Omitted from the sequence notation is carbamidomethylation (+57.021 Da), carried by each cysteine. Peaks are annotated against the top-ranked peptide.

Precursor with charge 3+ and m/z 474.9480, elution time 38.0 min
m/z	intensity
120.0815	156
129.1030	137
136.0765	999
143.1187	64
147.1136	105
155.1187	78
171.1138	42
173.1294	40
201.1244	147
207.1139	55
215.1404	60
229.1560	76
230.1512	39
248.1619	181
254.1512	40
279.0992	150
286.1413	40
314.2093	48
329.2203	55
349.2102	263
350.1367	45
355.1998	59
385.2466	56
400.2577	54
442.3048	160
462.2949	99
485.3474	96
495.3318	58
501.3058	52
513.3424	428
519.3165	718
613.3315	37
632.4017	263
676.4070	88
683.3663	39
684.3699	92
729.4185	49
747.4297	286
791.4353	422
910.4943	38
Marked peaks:
  147.11 y1 +K
  248.16 y2 +T
  349.21 y3 +T
  462.29 y4 +L
  519.32 y5 +G
  632.40 y6 +L
  747.43 y7 +D
  910.49 y8 +Y
  329.22 b3 +KSL
  442.30 b4 +L
  513.34 b5 +A
  676.41 b6 +Y
  791.44 b7 +D
  129.10 y1-H2O
  230.15 y2-H2O
  501.31 y5-H2O
  729.42 y7-H2O
  495.33 b5-H2O
  485.35 a5
  143.12 int(LG-CO)
  171.11 int(LG)
  173.13 int(SL-CO)
  201.12 int(SL)
  215.14 int(LT)
  279.10 int(YD)
  286.14 int(DLG)
  314.21 int(SLL)
  350.14 int(AYD)
  385.25 int(SLLA)
  136.08 imm(Y)
Sequences that fit: {"KSLLAYDLGLTTK": "confident, 99%"}
Mods: none
Formula: C65H111N15O20
Calculated mass: 1421.8130 Da
Protein: Myeloid cell nuclear differentiation antigen (MNDA, P41218)
Location: 26-38

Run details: Species sampled: Homo sapiens. Sample conditions: clinical group: histologically normal; time: adult; material: B cells; extract: basic reversed-phase peptide fractionation; method: basic reversed-phase fractionation, LTQ Orbitrap Velos; fraction: 05. Method used for fragmentation: HCD.